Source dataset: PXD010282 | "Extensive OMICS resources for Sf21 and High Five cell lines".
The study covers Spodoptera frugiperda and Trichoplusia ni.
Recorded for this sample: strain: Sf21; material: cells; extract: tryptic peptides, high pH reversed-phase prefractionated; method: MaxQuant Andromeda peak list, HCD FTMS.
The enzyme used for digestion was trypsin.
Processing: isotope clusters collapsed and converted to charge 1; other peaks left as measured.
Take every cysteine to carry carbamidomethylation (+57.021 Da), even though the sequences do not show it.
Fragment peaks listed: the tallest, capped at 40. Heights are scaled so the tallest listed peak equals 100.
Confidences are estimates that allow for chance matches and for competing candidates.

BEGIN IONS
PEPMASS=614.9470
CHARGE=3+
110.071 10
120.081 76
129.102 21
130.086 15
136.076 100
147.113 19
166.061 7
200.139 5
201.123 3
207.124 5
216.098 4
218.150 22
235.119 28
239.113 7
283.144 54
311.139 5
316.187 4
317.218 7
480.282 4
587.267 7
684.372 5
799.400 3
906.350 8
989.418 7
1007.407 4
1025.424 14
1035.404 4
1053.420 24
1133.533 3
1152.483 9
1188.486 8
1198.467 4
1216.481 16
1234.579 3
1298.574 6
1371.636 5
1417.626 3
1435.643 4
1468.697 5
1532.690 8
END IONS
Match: FYPHTHNM(ox)DGFYVAK (99%)
Formula: C86H115N21O23S
Calculated mass: 1841.8195 Da
Mass error: -0.2 ppm
Share of listed intensity explained: 86%
Cleavages seen: 10 of 14
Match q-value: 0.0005
Order not shown by the fragments: F1-Y2, T5-M8
Fragment assignments: 147.113 = y1, 218.150 = y2, 317.218 = y3, 480.282 = y4, 684.372 = y6, 799.400 = y7, 1298.574 = y11, 1435.643 = y12, 1532.690 = y13, 311.139 = b2, 1216.481 = b10, 129.102 = y1-H2O, 130.086 = y1-NH3, 200.139 = y2-H2O, 201.123 = y2-NH3, 1133.533 = y10-CH4SO, 1234.579 = y11-CH4SO, 1371.636 = y12-CH4SO, 1417.626 = y12-H2O, 1468.697 = y13-CH4SO, 1152.483 = b10-CH4SO, 1198.467 = b10-H2O, 283.144 = a2, 1188.486 = a10, 207.124 = internal-PH-CO, 235.119 = internal-PH, 239.113 = internal-HT, 587.267 = internal-PHTHN, 110.071 = imm H, 120.081 = imm F, 136.076 = imm Y